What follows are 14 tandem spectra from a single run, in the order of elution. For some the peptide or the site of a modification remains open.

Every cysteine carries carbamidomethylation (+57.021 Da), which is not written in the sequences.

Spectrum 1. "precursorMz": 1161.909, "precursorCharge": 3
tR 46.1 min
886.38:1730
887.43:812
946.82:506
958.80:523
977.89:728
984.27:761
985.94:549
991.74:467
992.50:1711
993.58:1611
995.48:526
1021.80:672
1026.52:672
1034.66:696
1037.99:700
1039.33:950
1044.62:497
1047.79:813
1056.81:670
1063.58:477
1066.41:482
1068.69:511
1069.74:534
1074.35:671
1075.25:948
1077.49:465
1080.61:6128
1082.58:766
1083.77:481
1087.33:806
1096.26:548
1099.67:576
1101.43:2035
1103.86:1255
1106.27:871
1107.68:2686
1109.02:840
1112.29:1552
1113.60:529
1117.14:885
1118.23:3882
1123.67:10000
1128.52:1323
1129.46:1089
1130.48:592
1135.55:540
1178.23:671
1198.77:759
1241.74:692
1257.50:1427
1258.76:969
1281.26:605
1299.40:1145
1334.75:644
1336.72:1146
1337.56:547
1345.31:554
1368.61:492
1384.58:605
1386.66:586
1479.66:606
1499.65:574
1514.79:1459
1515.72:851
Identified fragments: 886.38 -> y7; 1128.52 -> y9 +IE; 1257.50 -> y10 +E; 1386.66 -> y11 +E; 1514.79 -> y12 +K; 992.50 -> y16^2; 1107.68 -> y18^2 +TE; 1281.26 -> y21^2 +FEA; 1345.31 -> y22^2 +Q; 1080.61 -> y26^3; 1123.67 -> y27^3 +E; 1499.65 -> b12; 1113.60 -> b18^2; 1178.23 -> b19^2 +E; 1299.40 -> b21^2 +IE; 1334.75 -> b22^2 +A; 1039.33 -> b25^3 +QYR; 1101.43 -> b27^3 +EG; 1368.61 -> y11-H2O; 887.43 -> y7+i; 1129.46 -> y9+i; 1515.72 -> y12+i
Sequence: DEKHKRQFEATENAKRKEEIEAQYREGY as its M+1 isotope
Confidence in the match: very likely
Cleavages seen: 14 of 27

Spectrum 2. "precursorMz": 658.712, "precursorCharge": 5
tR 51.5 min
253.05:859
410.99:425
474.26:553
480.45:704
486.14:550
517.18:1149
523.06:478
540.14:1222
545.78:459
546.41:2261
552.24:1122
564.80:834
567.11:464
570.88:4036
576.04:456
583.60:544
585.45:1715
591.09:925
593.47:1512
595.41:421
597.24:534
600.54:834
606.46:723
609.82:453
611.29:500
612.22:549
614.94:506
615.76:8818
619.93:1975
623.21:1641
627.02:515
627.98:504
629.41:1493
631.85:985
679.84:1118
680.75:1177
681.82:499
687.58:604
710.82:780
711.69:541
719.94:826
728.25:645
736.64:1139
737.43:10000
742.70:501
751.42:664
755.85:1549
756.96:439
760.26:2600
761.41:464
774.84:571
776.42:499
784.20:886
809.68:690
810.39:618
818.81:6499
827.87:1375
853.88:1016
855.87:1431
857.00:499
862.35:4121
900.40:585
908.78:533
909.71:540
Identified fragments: 615.76 -> y9^2; 679.84 -> y10^2 +E; 862.35 -> y13^2 +SYN; 253.05 -> b2 +DH; 784.20 -> b14^2; 827.87 -> b15^2 +S; 552.24 -> b15^3; 719.94 -> b13^2 or b19^3
Sequence: DHPVVGEHVHTETQSYNEPYMQRHRIE as its M+1 isotope
Confidence in the match: likely
Other contenders: DHPVVGEHVHTETQSYNEPYMQ[Deamidated]RHRIE (long shot)

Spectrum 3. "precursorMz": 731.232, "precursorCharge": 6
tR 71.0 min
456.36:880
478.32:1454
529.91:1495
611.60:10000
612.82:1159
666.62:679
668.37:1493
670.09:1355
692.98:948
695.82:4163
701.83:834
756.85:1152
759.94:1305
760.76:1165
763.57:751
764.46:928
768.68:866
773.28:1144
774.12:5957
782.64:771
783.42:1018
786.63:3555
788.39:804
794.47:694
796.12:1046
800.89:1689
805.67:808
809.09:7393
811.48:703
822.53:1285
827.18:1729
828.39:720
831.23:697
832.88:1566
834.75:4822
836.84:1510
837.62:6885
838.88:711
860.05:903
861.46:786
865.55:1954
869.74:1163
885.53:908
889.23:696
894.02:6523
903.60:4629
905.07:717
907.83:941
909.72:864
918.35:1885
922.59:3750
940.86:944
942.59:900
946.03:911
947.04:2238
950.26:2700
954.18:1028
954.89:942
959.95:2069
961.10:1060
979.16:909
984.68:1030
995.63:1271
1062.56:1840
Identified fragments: 774.12 -> y13^2; 456.36 -> b4; 811.48 -> b7 +IQN; 827.18 -> b14^2; 794.47 -> b7-NH3; 903.60 -> b24^3 or y15^2
Sequence: DVKLIQNPEFKSRPSKEGPNQALMKNPLYVSN[Deamidated]VTRQVR
Confidence in the match: toss-up
Other contenders: DVKLIQNPEFKSRPSKEGPNQALMKNPLYVSNVTRQ[Deamidated]VR (long shot); DVKLIQNPEFKSRPSKEGPNQALMKN[Deamidated]PLYVSNVTRQVR (long shot); DVKLIQNPEFKSRPSKEGPNQALMKNPLYVSNVTRQVR as its M+1 isotope (long shot)

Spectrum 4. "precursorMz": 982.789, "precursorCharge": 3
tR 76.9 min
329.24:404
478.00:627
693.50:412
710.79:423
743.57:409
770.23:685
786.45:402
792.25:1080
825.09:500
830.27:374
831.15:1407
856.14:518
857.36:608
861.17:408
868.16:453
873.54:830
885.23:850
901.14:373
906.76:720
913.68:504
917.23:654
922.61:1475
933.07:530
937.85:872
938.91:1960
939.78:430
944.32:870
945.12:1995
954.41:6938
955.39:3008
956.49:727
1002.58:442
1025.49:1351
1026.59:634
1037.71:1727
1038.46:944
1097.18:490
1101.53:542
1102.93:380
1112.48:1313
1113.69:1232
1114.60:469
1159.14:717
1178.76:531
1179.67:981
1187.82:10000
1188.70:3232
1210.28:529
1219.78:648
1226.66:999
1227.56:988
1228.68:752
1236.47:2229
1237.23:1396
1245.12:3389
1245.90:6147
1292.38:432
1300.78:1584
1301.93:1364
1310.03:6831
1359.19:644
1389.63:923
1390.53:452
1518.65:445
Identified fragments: 857.36 -> y6; 954.41 -> y7 +P; 1025.49 -> y8 +A; 1112.48 -> y9 +S; 1226.66 -> y10 +N; 1389.63 -> y11 +Y; 1518.65 -> y12 +E; 937.85 -> y15^2 +RSL; 1037.71 -> y17^2 +AK; 1159.14 -> y19^2 +NE; 1187.82 -> y20^2 +G; 792.25 -> y20^3; 1245.12 -> y21^2 +N[Deamidated]; 1310.03 -> y22^2 +E; 873.54 -> y22^3; 1359.19 -> y23^2 +V; 329.24 -> b3 +DNV; 944.32 -> b9; 861.17 -> b15^2; 922.61 -> b24^3; 1300.78 -> y22-H2O^2; 955.39 -> y7+i; 1026.59 -> y8+i; 1390.53 -> y11+i
Sequence: DNVEN[Deamidated]GNEAKRSLEYNSAPNYRELY
Confidence in the match: very likely
Cleavages seen: 16 of 24

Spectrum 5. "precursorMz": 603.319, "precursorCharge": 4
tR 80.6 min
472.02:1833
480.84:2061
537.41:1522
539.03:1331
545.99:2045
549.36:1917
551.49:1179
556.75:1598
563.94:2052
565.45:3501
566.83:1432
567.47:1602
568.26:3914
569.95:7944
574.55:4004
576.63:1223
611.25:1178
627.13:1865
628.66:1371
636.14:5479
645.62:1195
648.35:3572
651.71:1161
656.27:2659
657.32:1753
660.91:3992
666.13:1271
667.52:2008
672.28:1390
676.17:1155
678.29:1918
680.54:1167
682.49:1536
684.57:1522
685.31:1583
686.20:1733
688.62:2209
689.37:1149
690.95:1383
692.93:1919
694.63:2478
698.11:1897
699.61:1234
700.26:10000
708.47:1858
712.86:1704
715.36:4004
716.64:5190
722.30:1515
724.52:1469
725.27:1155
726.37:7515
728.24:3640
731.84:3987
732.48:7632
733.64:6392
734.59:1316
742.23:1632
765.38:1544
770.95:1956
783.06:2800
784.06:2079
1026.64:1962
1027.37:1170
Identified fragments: no ion series assigned
Sequence: unknown

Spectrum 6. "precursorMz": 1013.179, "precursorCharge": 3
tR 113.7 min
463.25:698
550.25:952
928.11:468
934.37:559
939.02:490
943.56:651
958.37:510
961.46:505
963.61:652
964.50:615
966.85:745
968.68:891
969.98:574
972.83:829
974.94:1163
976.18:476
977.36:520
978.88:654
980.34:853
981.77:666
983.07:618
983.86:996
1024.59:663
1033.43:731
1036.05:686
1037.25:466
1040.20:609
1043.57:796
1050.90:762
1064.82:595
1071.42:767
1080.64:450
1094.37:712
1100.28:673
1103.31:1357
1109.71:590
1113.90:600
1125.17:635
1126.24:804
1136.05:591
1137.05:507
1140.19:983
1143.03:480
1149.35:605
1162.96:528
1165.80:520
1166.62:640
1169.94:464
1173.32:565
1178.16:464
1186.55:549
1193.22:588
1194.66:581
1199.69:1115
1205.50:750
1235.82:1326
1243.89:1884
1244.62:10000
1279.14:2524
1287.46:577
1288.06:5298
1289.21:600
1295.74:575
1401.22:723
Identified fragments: 463.25 -> y4; 550.25 -> y5 +S; 1071.42 -> y10; 1199.69 -> y12 +GA; 1024.59 -> b9; 1295.74 -> b12 +TAV; 983.86 -> b20^2; 1166.62 -> b23^2 +VHE; 1244.62 -> b25^2 +GV; 1288.06 -> b26^2 +S; 1401.22 -> b28^2 +PE; 1140.19 -> y24-H2O^2; 1235.82 -> b25-H2O^2; 1279.14 -> b26-H2O^2; 974.94 -> y29^3 or b20-H2O^2
Sequence: DWVIRAGIITAVEN[Deamidated]GGANGAVHEGVSPEAF
Confidence in the match: long shot
Other contenders: DWVIRAGIITAVENGGAN[Deamidated]GAVHEGVSPEAF (long shot); DWVIRAGIITAVENGGANGAVHEGVSPEAF as its M+1 isotope (long shot)

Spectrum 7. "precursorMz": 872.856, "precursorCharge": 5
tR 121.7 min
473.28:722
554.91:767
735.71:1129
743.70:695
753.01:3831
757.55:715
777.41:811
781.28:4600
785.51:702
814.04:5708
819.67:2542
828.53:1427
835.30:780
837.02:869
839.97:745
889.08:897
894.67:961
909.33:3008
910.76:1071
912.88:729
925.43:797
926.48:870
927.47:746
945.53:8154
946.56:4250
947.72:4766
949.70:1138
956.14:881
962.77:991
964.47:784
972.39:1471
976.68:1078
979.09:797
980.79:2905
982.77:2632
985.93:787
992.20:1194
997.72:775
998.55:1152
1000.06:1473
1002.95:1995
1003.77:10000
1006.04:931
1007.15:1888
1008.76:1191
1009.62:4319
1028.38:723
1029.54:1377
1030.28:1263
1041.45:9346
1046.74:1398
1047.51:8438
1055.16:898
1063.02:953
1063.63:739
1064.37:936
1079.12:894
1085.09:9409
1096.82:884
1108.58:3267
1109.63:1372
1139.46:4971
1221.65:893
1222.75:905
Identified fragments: 777.41 -> y7; 945.53 -> y9 +PA; 473.28 -> y9^2; 1108.58 -> y10 +Y; 554.91 -> y10^2; 1221.65 -> y11 +I; 1007.15 -> b17^2; 1063.63 -> b18^2 +L; 781.28 -> b20^3 +SK; 946.56 -> y9+i; 1109.63 -> y10+i
Sequence: DIHHNPVDVYRSYISSELSKINGVDVSLIYPALETSISK as its M+1 isotope
Confidence in the match: toss-up
Other contenders: DIHHNPVDVYRSYISSELSKIN[Deamidated]GVDVSLIYPALETSISK (long shot)

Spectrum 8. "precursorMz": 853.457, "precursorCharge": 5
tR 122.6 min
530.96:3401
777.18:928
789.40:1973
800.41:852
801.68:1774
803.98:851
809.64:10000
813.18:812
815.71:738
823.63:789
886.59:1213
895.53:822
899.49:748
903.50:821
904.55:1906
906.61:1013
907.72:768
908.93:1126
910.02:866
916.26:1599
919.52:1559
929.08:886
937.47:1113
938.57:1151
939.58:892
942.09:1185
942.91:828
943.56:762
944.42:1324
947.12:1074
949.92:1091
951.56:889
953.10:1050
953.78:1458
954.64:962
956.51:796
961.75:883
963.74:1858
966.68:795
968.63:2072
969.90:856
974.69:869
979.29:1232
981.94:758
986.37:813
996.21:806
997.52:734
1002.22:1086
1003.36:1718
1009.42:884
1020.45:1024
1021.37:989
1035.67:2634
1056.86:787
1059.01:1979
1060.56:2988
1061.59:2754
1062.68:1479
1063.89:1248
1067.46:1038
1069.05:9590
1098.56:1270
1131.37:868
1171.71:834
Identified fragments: 906.61 -> y7; 1060.56 -> y9 +PG; 530.96 -> y9^2; 1098.56 -> b20^2; 1069.05 -> b29^3
Sequence: TKDAESTMTVGTYLAQ[Deamidated]RLVEIGIKNHFVVPGDYNLRLL
Confidence in the match: long shot
Other contenders: TKDAESTMTVGTYLAQRLVEIGIKNHFVVPGDYNLRLL as its M+1 isotope (long shot); TKDAESTMTVGTYLAQRLVEIGIKN[Deamidated]HFVVPGDYNLRLL (long shot)

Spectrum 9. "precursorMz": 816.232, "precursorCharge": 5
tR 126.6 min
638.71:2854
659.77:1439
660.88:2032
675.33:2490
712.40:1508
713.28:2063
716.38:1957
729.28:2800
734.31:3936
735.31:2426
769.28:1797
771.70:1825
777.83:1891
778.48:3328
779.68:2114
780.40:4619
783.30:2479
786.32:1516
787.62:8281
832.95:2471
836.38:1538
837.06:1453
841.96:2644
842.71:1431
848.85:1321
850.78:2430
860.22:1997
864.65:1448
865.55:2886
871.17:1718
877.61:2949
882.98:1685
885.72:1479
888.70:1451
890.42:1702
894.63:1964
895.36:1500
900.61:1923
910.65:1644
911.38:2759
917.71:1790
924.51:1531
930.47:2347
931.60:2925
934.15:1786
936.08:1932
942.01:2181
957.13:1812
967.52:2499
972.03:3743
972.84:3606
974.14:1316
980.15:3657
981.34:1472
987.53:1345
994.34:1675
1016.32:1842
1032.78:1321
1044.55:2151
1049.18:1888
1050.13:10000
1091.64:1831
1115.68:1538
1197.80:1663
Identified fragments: 675.33 -> y6; 967.52 -> y8 +YE; 780.40 -> y21^3; 734.31 -> b6; 930.47 -> b8 +PV; 1049.18 -> b19^2; 1197.80 -> b22^2 +LLA; 716.38 -> b6-H2O; 735.31 -> b6+i
Sequence: DTFEKIPVPLNNLEKGVSDLLAKIQTNMYETAKAER as its M+1 isotope
Confidence in the match: toss-up
Other contenders: DTFEKIPVPLN[Deamidated]NLEKGVSDLLAKIQTNMYETAKAER (long shot); DTFEKIPVPLNN[Deamidated]LEKGVSDLLAKIQTNMYETAKAER (long shot)

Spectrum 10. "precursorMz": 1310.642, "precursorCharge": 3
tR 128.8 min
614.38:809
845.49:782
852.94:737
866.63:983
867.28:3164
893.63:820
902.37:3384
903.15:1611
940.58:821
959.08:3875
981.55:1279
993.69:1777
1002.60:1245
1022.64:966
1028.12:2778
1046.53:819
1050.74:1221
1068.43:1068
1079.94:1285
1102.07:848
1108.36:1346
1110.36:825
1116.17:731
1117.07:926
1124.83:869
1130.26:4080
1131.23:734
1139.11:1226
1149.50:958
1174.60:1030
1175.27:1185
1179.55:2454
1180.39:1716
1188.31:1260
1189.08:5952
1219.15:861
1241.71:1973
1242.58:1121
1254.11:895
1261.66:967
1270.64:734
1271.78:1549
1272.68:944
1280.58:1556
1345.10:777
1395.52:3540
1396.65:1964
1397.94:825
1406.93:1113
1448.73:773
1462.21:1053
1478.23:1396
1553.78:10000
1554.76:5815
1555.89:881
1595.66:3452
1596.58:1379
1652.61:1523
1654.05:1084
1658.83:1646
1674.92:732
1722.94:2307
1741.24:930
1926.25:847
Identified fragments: 614.38 -> y5; 1241.71 -> y11; 1554.76 -> y14 +PSQ[Deamidated]; 1149.50 -> b10; 1395.52 -> b12 +MD; 1595.66 -> b14 +AE; 867.28 -> b15^2 +H; 902.37 -> b16^2 +A; 959.08 -> b17^2 +L; 1002.60 -> b18^2 +S; 1139.11 -> b20^2 +SW; 1345.10 -> b24^2; 1658.83 -> b30^2; 1722.94 -> b31^2 +K; 1261.66 -> b34^3 +PQI; 1448.73 -> b13-H2O; 1130.26 -> b20-H2O^2; 1179.55 -> b21-H2O^2; 1271.78 -> b23-H2O^2; 1280.58 -> b11 or b23^2; 1242.58 -> y11+i; 1396.65 -> b12+i; 1555.89 -> y14+i; 1596.58 -> b14+i
Sequence: DGYETSRQIVMDAEHALSSWVPSQ[Deamidated]PAVNFVKPQIE
Confidence in the match: long shot
Other contenders: DGYETSRQIVMDAEHALSSWVPSQPAVNFVKPQIE as its M+1 isotope (long shot); DGYETSRQIVMDAEHALSSWVPSQPAVN[Deamidated]FVKPQIE (long shot)

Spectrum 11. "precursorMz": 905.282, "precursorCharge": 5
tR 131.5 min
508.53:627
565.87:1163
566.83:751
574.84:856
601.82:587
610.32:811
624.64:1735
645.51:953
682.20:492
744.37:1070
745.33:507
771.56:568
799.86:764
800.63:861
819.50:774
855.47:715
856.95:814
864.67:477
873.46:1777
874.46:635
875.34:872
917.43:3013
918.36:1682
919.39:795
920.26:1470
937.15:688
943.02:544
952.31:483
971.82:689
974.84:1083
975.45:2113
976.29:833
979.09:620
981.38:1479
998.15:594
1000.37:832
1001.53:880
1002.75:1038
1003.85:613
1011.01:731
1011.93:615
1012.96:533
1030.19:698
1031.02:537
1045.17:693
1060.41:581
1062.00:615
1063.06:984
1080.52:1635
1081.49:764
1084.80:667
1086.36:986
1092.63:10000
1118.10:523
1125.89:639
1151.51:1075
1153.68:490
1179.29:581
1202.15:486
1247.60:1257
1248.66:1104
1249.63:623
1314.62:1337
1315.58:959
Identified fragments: 917.43 -> y8; 1080.52 -> y9 +Y; 1151.51 -> y10 +A; 1314.62 -> y11 +Y; 799.86 -> y14^2 +GKV; 744.37 -> b6; 873.46 -> b7 +E; 1001.53 -> b8 +K; 574.84 -> b9^2 +F; 1247.60 -> b10 +V; 624.64 -> b10^2; 920.26 -> b15^2; 974.84 -> b25^3; 745.33 -> b6+i; 874.46 -> b7+i; 918.36 -> y8+i; 1081.49 -> y9+i; 1248.66 -> b10+i; 1315.58 -> y11+i
Sequence: DRPLYVEKFVPFSMEIAVMVVRSLDGKVYAYPTTETIQK as its M+2 isotope
Confidence in the match: near certain
Cleavages seen: 11 of 38

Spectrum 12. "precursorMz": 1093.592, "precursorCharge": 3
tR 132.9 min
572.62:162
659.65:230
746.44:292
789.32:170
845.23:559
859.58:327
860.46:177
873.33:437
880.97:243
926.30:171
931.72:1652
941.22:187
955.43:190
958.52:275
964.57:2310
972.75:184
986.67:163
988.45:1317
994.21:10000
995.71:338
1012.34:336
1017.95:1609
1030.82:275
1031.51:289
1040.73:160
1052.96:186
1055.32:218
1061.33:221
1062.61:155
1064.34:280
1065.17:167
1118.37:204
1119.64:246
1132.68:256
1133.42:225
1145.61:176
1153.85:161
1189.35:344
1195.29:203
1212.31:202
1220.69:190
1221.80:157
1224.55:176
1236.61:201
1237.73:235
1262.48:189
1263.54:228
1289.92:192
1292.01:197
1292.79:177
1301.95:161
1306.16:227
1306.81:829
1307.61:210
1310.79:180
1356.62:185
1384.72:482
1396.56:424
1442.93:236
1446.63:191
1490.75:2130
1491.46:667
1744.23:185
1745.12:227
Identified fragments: 746.44 -> y8; 859.58 -> y9 +L; 1119.64 -> y11 +FL; 1132.68 -> y23^2; 1189.35 -> y24^2 +L; 1306.16 -> y26^2 +SF; 1490.75 -> y30^2; 994.21 -> y30^3; 1017.95 -> y31^3 +A; 880.97 -> b18^2; 988.45 -> y20-H2O^2 or y30-NH3^3; 860.46 -> y9+i
Sequence: DLAPN[Deamidated]GVSFLGNVLHPAGNIATFLLSSGLGRVA
Confidence in the match: long shot
Other contenders: DLAPNGVSFLGNVLHPAGN[Deamidated]IATFLLSSGLGRVA (long shot); DLAPNGVSFLGN[Deamidated]VLHPAGNIATFLLSSGLGRVA (long shot)

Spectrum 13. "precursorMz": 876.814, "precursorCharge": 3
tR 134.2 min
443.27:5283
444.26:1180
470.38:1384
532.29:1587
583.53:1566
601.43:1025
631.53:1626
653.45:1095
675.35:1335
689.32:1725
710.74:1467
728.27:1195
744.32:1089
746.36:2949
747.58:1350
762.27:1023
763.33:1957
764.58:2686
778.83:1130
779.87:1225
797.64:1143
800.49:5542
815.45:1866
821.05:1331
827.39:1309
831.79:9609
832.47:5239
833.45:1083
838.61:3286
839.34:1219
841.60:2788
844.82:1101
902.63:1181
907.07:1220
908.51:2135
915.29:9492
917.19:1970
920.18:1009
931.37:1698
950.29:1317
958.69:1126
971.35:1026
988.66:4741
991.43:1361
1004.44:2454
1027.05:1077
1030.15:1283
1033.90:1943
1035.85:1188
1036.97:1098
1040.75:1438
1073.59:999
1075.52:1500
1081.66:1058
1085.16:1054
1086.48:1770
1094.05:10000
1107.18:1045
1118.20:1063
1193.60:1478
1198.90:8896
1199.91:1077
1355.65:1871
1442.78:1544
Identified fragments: 443.27 -> y4; 653.45 -> y6 +PI; 800.49 -> y7 +F; 950.29 -> y17^2; 532.29 -> b4; 1086.48 -> b9; 1355.65 -> b11 +RL; 1442.78 -> b12 +S; 915.29 -> b16^2; 988.66 -> b17^2 +F; 1094.05 -> b19^2 +PI; 1198.90 -> b21^2 +PI; 444.26 -> y4+i
Sequence: [Delta:H(2)C(2)]-DYLNVVENLRLSTGEVFPIPITL
Confidence in the match: toss-up

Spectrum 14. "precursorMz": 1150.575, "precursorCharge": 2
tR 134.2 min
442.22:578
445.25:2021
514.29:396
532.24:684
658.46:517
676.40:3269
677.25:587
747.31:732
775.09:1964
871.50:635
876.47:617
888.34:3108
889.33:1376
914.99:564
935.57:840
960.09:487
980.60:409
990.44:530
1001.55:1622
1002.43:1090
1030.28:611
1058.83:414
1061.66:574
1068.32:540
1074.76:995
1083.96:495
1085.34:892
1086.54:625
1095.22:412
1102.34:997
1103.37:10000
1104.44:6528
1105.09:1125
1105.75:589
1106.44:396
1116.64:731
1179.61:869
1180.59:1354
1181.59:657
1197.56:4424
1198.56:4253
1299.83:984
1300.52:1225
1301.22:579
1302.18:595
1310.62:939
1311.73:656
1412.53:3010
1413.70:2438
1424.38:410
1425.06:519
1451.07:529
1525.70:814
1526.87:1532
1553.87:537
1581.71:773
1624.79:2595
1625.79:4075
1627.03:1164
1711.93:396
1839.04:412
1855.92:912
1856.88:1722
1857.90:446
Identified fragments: 445.25 -> y4; 532.24 -> y5 +S; 775.09 -> y8 +VSG; 888.34 -> y9 +L; 1001.55 -> y10 +I; 1197.56 -> y12 +PV; 1310.62 -> y13 +L; 1553.87 -> y15 +EN; 442.22 -> b5; 747.31 -> b8 +AYA; 876.47 -> b9 +E; 990.44 -> b10 +N; 1103.37 -> b11 +L; 1412.53 -> b14 +PVI; 1525.70 -> b15 +L; 1711.93 -> b17 +VS; 1855.92 -> b19 +GS; 514.29 -> y5-H2O; 871.50 -> y9-NH3; 1179.61 -> y12-H2O; 1180.59 -> y12-NH3; 1085.34 -> b11-H2O; 1839.04 -> b19-NH3; 676.40 -> y7 or b7; 1624.79 -> y16 or b16; 889.33 -> y9+i; 1002.43 -> y10+i; 1104.44 -> b11+i; 1181.59 -> y12-NH3+i; 1311.73 -> y13+i; 1413.70 -> b14+i
Sequence: [Acetyl]-DGIGGAYAENLPVILVSGSPNTN
Confidence in the match: likely

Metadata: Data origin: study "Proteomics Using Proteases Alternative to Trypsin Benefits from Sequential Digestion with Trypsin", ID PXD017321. The sample was prepared from Schizosaccharomyces pombe OY26. The study compares proteases alternative to trypsin (elastase, AspN, GluC, chymotrypsin, proteinase K), alone or in sequential digestion with trypsin, for protein identification and sequence coverage in fission yeast whole cell lysates. The runs deposited here are replicate digests of one lysate with AspN or GluC. Recorded for this sample: strain: oy26; material: whole cell lysate; extract: in-gel digest with AspN. The peptides result from digestion with Asp-N. Fragmentation: CID; instrument: LTQ Orbitrap Elite. Fragment m/z values are accurate only to about 0.5.